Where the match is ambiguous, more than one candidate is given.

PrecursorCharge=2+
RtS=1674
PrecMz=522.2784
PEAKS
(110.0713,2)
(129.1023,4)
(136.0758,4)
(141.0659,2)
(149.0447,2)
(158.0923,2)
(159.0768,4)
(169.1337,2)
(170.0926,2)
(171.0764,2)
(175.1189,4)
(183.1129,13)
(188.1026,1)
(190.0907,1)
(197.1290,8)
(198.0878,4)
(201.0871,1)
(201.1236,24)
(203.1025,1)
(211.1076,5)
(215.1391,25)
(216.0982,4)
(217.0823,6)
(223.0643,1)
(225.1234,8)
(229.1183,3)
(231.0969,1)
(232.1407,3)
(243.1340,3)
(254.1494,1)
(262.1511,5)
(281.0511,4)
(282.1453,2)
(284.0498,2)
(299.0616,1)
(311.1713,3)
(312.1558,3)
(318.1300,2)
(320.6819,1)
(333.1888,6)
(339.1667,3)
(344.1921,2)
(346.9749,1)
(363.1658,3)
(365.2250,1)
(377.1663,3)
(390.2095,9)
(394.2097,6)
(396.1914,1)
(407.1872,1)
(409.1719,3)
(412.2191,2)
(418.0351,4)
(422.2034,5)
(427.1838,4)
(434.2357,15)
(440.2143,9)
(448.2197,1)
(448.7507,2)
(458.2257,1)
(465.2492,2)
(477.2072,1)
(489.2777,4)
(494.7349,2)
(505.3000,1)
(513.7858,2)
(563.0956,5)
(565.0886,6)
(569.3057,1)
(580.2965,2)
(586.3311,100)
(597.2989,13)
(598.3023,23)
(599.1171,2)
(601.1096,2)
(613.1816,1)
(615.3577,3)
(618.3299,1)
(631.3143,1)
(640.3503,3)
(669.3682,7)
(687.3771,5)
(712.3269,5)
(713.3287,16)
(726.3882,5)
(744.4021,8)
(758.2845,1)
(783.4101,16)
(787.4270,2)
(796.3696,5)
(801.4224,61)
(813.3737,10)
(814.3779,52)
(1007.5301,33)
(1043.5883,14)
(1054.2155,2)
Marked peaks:
175.1189  y1
262.1511  y2
390.2095  y3
489.2777  y4
586.3311  y5
687.3771  y6
344.1921  y6(2+)
744.4021  y7
801.4224  y8
243.1340  b2
458.2257  b5
158.0923  y1-17
569.3057  y5-17
669.3682  y6-18
726.3882  y7-18
783.4101  y8-18
448.7507  y9-18(2+)
225.1234  b2-18
282.1453  b3-18
339.1667  b4-18
440.2143  b5-18
215.1391  a2
141.0659  internal GT-18
159.0768  internal GT
169.1337  internal PV-28
188.1026  internal QS-28
197.1290  internal PV
198.0878  internal QS-18
216.0982  internal QS
412.2191  internal PVQS
Peptide call: ELGGTPVQSR
Estimated confidence: 0.99
Competing matches: nothing close
Mods: none
Molecular formula: C43H74N14O16
Theoretical neutral mass: 1042.5407 Da
Precursor error: +1.5 ppm
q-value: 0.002
Protein match: Gelsolin (GSN, P06396)
Protein positions: 516-525
Precursor neutral mass: 1042.542 Da
Stretches of unproven order: E1-L2
Likely co-fragmented peptide: EVTDYTTGR, charge 2, m/z 521.25; its peaks: b2 229.1183, y2 232.1407, y3 333.1888, y4 434.2357, y5 597.2989, y6 712.3269, y7 813.3737

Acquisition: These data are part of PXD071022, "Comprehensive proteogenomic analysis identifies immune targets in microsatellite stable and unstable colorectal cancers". The sample analysed here came from Homo sapiens. Conditions of this sample: material: primary tumor tissue (colon); clinical group: colorectal adenocarcinoma; extract: HLA class I peptides (W6/32 immunoprecipitation). Was there a digestion step? No, the peptides were measured without protease treatment. The instrument in this experiment was Orbitrap Ascend.